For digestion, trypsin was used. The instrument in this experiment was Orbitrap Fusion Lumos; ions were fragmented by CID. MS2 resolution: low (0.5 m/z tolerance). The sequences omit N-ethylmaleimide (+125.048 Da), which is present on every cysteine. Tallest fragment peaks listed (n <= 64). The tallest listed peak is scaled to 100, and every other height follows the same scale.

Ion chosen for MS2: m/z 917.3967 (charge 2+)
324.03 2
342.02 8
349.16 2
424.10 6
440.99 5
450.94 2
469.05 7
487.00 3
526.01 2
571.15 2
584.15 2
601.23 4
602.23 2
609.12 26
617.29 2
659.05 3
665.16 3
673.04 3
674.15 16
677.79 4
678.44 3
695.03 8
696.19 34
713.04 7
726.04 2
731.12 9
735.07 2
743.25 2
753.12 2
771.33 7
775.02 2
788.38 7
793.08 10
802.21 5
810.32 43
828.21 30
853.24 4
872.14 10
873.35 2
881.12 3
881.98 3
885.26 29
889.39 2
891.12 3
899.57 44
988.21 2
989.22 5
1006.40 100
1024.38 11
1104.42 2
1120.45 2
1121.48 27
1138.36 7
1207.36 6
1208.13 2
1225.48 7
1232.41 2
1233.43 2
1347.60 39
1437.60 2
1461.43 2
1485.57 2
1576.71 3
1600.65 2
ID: EQDNPEDPVNSPYSSR
ID confidence: 99%
Modifications: none
Mass error: -1.3 ppm
Share of listed intensity explained: 63%
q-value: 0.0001
Organism: Mus musculus
Observed mass: 1832.779 Da
Fragment ions:
324.03 2 ?
342.02 8 ?
349.16 2 y3
424.10 6 ?
440.99 5 ?
450.94 2 ?
469.05 7 b4-H2O
487.00 3 b4
526.01 2 ?
571.15 2 ?
584.15 2 b5
601.23 4 ?
602.23 2 ?
609.12 26 y5
617.29 2 ?
659.05 3 ?
665.16 3 ?
673.04 3 ?
674.15 16 y12++
677.79 4 ?
678.44 3 ?
695.03 8 ?
696.19 34 y6 or b6-NH3
713.04 7 ?
726.04 2 ?
731.12 9 y13++
735.07 2 ?
743.25 2 ?
753.12 2 ?
771.33 7 ?
775.02 2 ?
788.38 7 ?
793.08 10 ?
802.21 5 ?
810.32 43 y7
828.21 30 b7
853.24 4 ?
872.14 10 ?
873.35 2 ?
881.12 3 ?
881.98 3 ?
885.26 29 ?
889.39 2 ?
891.12 3 ?
899.57 44 ?
988.21 2 ?
989.22 5 ?
1006.40 100 y9
1024.38 11 b9
1104.42 2 ?
1120.45 2 b10-H2O
1121.48 27 y10
1138.36 7 b10
1207.36 6 b11-H2O
1208.13 2 ?
1225.48 7 b11
1232.41 2 ?
1233.43 2 ?
1347.60 39 y12
1437.60 2 ?
1461.43 2 ?
1485.57 2 b13
1576.71 3 y14
1600.65 2 ?